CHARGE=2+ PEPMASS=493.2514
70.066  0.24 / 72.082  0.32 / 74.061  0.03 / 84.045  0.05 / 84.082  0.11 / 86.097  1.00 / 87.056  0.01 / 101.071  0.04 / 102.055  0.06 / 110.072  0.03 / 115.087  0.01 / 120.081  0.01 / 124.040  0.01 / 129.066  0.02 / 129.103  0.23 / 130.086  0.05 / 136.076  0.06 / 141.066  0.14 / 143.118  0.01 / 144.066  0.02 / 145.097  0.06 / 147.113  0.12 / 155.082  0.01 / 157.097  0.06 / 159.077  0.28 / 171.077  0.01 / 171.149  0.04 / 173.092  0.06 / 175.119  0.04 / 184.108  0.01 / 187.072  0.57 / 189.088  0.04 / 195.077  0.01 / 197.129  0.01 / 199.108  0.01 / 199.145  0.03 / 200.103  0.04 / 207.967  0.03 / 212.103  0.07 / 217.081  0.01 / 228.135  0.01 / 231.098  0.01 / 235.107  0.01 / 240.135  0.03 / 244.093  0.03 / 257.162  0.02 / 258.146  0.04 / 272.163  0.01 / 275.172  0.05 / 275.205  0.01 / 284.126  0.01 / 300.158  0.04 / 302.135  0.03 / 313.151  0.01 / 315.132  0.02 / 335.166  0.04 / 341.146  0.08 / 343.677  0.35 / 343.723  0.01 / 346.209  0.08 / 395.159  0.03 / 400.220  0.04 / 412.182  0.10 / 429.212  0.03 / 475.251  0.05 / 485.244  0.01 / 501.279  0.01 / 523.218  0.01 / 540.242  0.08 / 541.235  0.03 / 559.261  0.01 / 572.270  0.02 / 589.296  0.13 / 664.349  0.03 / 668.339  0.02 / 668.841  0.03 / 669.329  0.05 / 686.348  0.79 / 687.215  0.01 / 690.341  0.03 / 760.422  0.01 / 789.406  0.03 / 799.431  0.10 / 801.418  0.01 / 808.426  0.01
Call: GELPNEAQK
How sure: 99%
Mods: none
Calculated mass: 984.4876 Da
Precursor error: +0.6 ppm
Intensity explained: 75%
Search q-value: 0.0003
Protein match: Citrate synthase (gltA, A0A118W0M6)
Position in protein: 97-105
Observed mass: 984.488 Da
Residues the ladder does not order: G1-E2
Annotation: 70.066 (imm(P)), 84.045 (imm(E-H2O)), 84.082 (imm(K-NH3)), 86.097 (imm(L/I)), 87.056 (imm(N)), 101.071 (imm(Q)), 102.055 (imm(E)), 129.103 (y1-H2O), 130.086 (y1-NH3), 147.113 (y1), 159.077 (a2), 184.108 (int PN-CO), 187.072 (b2), 200.103 (int AQ), 212.103 (int PN), 244.093 (int NE), 257.162 (y2-H2O), 258.146 (y2-NH3), 272.163 (a3), 275.172 (y2), 300.158 (b3), 315.132 (int NEA), 335.166 (y6-NH3++), 341.146 (int PNE), 343.677 (y6++), 346.209 (y3), 400.220 (y7++), 412.182 (int PNEA), 475.251 (y4), 540.242 (int PNEAQ), 572.270 (y5-NH3), 589.296 (y5), 668.339 (y6-H2O), 686.348 (y6), 799.431 (y7)

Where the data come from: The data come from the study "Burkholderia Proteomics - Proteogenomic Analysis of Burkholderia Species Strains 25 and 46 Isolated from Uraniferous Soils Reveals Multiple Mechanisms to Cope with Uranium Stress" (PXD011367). Sample from Burkholderia sp. H5.7(2011). Cell pellets lysed in SDS buffer with freeze-thaw and bead beating; SDS-PAGE lanes cut into four sections, in-gel trypsin digestion; nanoLC C18 60 min gradient, Q Exactive HF data-dependent MS/MS; three technical replicates. Sample conditions: strain: SRS-46; genome: SAMN08567954; material: cells; treatment: untreated (no uranium); dose: 0 µM uranium; time: 1 day; medium: 4 M medium with 0.04% yeast extract. Enzyme: trypsin.